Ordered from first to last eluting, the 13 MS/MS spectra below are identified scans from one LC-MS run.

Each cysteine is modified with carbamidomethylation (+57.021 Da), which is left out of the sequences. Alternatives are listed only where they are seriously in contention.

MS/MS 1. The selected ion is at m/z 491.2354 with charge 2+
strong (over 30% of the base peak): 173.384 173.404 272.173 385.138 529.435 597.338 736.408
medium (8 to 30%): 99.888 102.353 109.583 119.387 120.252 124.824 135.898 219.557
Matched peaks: y2 at 272.173; b4 at 385.138; y5 at 597.338
Candidate sequences:
1) GPDDPLDPR (prob. 90%)
Chemical formula: C41H64N12O16
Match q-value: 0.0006
Protein's organism: Ferrimicrobium acidiphilum
Neutral mass: 980.456 Da

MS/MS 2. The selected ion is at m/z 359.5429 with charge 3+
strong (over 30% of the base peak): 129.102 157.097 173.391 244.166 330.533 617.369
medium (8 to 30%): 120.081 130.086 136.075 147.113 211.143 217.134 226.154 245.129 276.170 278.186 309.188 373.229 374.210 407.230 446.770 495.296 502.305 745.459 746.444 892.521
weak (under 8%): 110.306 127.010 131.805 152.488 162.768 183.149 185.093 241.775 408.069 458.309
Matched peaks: imm. F at 120.081; y1-H2O at 129.102; y1-NH3 at 130.086; imm. Y at 136.075; y1 at 147.113; a2 at 157.097; internal PL-CO at 183.149; b2 at 185.093; internal PL at 211.143; internal PF-CO at 217.134; y2-H2O at 226.154; y2 at 244.166; internal PF at 245.129; internal FK at 276.170; y5^2+ at 309.188; y8^3+ at 330.533; internal PLY at 374.210; y3 at 407.230; y7^2+ at 446.770; y8^2+ at 495.296; y4-H2O at 502.305; y5 at 617.369; y6 at 745.459; y7 at 892.521
Candidate sequences:
1) SPFKPLYPK (prob. 99%)
Chemical formula: C54H81N11O12
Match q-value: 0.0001
Protein's organism: Ferrimicrobium acidiphilum
Neutral mass: 1075.607 Da

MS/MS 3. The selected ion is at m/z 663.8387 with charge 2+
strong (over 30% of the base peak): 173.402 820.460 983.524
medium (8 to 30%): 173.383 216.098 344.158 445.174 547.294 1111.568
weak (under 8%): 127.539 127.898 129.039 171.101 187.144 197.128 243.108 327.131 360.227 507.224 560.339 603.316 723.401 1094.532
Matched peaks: b2 at 216.098; internal NQ at 243.108; b3-NH3 at 327.131; b3 at 344.158; y4 at 360.227; b4 at 507.224; y10-H2O^2+ at 547.294; y6 at 560.339; internal PYSIAA at 603.316; y7 at 723.401; y8 at 820.460; y9 at 983.524; y10 at 1111.568
Candidate sequences:
1) TNQYPYSIAAAK (prob. 99%)
Chemical formula: C60H91N15O19
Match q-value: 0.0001
Protein's organism: Ferrimicrobium acidiphilum
Neutral mass: 1325.663 Da

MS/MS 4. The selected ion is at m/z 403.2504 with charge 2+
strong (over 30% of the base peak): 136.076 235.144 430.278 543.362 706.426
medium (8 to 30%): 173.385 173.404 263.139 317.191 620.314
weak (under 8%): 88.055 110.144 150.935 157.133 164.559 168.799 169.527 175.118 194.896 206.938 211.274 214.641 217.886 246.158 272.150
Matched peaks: imm. Y at 136.076; y1 at 175.118; a2 at 235.144; y2 at 246.158; b2 at 263.139; y3 at 317.191; y4 at 430.278; y5 at 543.362; y6 at 706.426
Candidate sequences:
1) VYLLAAR (prob. 99%)
Chemical formula: C38H64N10O9
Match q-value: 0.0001
Protein's organism: Ferrimicrobium acidiphilum
Neutral mass: 804.486 Da

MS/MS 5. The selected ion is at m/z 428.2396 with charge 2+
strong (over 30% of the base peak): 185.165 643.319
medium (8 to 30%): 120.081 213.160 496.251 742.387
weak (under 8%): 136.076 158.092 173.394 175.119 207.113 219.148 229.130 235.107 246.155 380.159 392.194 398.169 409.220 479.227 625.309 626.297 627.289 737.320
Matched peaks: imm. F at 120.081; imm. Y at 136.076; y1-NH3 at 158.092; y1 at 175.119; a2 at 185.165; internal FS-CO at 207.113; b2 at 213.160; y2-NH3 at 229.130; internal FS at 235.107; y2 at 246.155; internal FSY-H2O at 380.159; y3-NH3 at 392.194; internal FSY at 398.169; y3 at 409.220; y4-NH3 at 479.227; y4 at 496.251; y5-H2O at 625.309; y5-NH3 at 626.297; y5 at 643.319; y6 at 742.387
Candidate sequences:
1) LVFSYAR (prob. 99%)
Chemical formula: C41H62N10O10
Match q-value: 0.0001
Protein's organism: Ferrimicrobium acidiphilum
Neutral mass: 854.465 Da

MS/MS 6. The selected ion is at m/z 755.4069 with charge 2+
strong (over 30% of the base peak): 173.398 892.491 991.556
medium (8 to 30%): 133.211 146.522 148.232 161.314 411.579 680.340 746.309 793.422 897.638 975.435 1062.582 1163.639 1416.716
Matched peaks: y6 at 680.340; y7 at 793.422; y8 at 892.491; y9 at 991.556; y10 at 1062.582; y11 at 1163.639
Candidate sequences:
1) FAQTAVVLEGGYVR (prob. 90%)
Chemical formula: C69H108N18O20
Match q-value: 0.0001
Protein's organism: Ferrimicrobium acidiphilum
Neutral mass: 1508.799 Da

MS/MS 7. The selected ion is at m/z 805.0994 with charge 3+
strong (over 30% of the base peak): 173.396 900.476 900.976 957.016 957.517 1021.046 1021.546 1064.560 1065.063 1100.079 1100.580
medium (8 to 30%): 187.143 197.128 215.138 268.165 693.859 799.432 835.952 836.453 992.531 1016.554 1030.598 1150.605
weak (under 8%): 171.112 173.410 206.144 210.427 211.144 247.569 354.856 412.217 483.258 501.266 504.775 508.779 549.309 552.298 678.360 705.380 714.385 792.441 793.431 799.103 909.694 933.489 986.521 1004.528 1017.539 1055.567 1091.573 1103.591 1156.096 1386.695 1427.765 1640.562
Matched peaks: internal GI at 171.112; a2 at 187.143; b2-H2O at 197.128; internal PL at 211.144; b2 at 215.138; b3-H2O at 268.165; b5-H2O at 412.217; b6-H2O at 483.258; b6 at 501.266; y8^2+ at 508.779; y4 at 549.309; y9^2+ at 552.298; y5 at 678.360; y13-H2O^2+ at 705.380; y13^2+ at 714.385; y14^2+ at 792.441; precursor-H2O^3+ at 799.103; precursor-NH3^3+ at 799.432; y15^2+ at 835.952; y15^2+ M+1 at 836.453; y16^2+ at 900.476; y16^2+ M+1 at 900.976; y17^2+ at 957.016; y17^2+ M+1 at 957.517; b10 at 986.521; y18^2+ at 992.531; y8 at 1016.554; y19^2+ at 1021.046; y19^2+ M+1 at 1021.546; y20-H2O^2+ at 1055.567; y20^2+ at 1064.560; y20^2+ M+1 at 1065.063; y21-NH3^2+ at 1091.573; y21^2+ at 1100.079; y21^2+ M+1 at 1100.580; y9 at 1103.591; y22^2+ at 1150.605; y13 at 1427.765
Candidate sequences:
1) LTASGAIESRPGGISPLQEFQVR (prob. 99%)
Chemical formula: C105H173N31O34
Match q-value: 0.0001
Protein's organism: Ferrimicrobium acidiphilum
Neutral mass: 2412.276 Da

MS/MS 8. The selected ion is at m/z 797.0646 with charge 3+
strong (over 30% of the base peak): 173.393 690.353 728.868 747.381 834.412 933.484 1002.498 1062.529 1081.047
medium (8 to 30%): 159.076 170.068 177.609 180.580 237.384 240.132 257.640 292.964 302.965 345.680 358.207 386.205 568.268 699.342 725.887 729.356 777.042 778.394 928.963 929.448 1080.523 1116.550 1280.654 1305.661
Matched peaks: b2 at 159.076; y6^2+ at 345.680; b5 at 386.205; y6 at 690.353; b15^2+ at 728.868; b8-H2O at 729.356; b8 at 747.381; b16^2+ at 778.394; b9 at 834.412; y18^2+ at 928.963; y9 at 933.484; y19^2+ at 1002.498; y10 at 1062.529; y21^2+ at 1080.523; y13 at 1305.661
Candidate sequences:
1) TGAGVFDVSHLGSVEVSGPEAFAR (prob. 90%)
Chemical formula: C105H161N29O35
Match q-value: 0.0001
Protein's organism: Ferrimicrobium acidiphilum
Neutral mass: 2388.172 Da

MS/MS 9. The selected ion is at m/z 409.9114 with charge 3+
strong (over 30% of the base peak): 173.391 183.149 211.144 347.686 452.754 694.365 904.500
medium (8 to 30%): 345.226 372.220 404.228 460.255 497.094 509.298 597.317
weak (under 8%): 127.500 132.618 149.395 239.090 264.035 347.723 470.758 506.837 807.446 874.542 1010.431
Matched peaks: a2 at 183.149; b2 at 211.144; y3 at 345.226; y6^2+ at 347.686; y10^3+ at 372.220; y7^2+ at 404.228; y8^2+ at 452.754; y4 at 460.255; y9^2+ at 509.298; y5 at 597.317; y6 at 694.365; y7 at 807.446; y8 at 904.500
Candidate sequences:
1) IPLPLPHDGLR (prob. 99%)
Chemical formula: C57H94N16O14
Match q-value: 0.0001
Protein's organism: Ferrimicrobium acidiphilum
Neutral mass: 1226.712 Da

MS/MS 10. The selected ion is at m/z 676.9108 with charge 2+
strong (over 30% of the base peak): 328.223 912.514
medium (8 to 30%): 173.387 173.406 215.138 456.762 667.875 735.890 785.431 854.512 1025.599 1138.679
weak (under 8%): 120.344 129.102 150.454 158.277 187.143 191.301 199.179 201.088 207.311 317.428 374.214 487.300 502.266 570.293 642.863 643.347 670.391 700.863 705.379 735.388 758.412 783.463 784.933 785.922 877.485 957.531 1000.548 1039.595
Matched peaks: a2 at 187.143; internal AE at 201.088; b2 at 215.138; b3 at 328.223; y8^2+ at 456.762; y8 at 912.514; y9 at 1025.599; y10 at 1138.679
Candidate sequences:
1) TLLIPIDVAEIR (prob. 90%)
Chemical formula: C62H109N15O18
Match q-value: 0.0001
Protein's organism: Ferrimicrobium acidiphilum
Neutral mass: 1351.807 Da
Probable co-eluting peptide: VFM[+15.9949]KPETTALVANNAVNKGDVLGAAR/4 at m/z 676.36, with y4 at 374.214; y5 at 487.300; y8 at 758.412; y10 at 1000.548

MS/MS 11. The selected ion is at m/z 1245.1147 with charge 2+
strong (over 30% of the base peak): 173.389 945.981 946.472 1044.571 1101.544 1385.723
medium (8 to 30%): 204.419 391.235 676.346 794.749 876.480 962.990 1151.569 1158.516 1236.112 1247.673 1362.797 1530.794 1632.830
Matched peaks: y3 at 391.235; y8 at 876.480; y10 at 1044.571; y21^2+ at 1101.544; precursor-H2O^2+ at 1236.112; y14 at 1530.794
Candidate sequences:
1) STVPVDGSDTHFTTPASLAVDLMK (prob. 90%)
Chemical formula: C108H173N27O38S
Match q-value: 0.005
Protein's organism: Ferrimicrobium acidiphilum
Neutral mass: 2488.215 Da

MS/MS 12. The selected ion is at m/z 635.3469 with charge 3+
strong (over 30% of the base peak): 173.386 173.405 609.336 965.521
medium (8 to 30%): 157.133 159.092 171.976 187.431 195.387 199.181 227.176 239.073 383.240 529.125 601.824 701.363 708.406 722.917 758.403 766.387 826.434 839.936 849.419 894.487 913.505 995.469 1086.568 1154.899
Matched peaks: imm. W at 159.092; a2 at 199.181; b2 at 227.176; y3 at 383.240; y5 at 609.336; y6 at 708.406; b7 at 826.434; y7 at 894.487; y8 at 965.521
Candidate sequences:
1) LLELNQDIAWVPEHVK (prob. 90%)
Chemical formula: C88H138N22O25
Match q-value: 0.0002
Protein's organism: Ferrimicrobium acidiphilum
Neutral mass: 1903.019 Da

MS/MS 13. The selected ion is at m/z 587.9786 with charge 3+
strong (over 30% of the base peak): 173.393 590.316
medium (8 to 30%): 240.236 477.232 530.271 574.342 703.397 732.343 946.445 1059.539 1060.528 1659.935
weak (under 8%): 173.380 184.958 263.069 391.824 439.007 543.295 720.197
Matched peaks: y5 at 477.232; b9^2+ at 530.271; y6 at 590.316; y7 at 703.397; b6 at 732.343; b8 at 946.445; b9 at 1059.539
Candidate sequences:
1) FMRPAEVDLLIGDASK (prob. 90%)
Chemical formula: C78H128N20O24S
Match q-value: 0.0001
Protein's organism: Ferrimicrobium acidiphilum
Neutral mass: 1760.914 Da

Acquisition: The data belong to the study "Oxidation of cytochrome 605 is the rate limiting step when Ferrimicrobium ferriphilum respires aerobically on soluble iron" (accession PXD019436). This sample is of Ferrimicrobium acidiphilum DSM 19497 origin. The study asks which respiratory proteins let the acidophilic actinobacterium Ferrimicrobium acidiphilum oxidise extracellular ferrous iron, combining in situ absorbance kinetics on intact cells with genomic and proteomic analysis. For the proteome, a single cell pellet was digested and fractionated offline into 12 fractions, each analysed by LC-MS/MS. The sample: run type: fraction series; strain: DSM 19497; material: cells; fraction: basic reverse phase fraction 12. The digest was prepared with trypsin. The mass spectrometer used was Orbitrap Fusion, with HCD as the fragmentation method.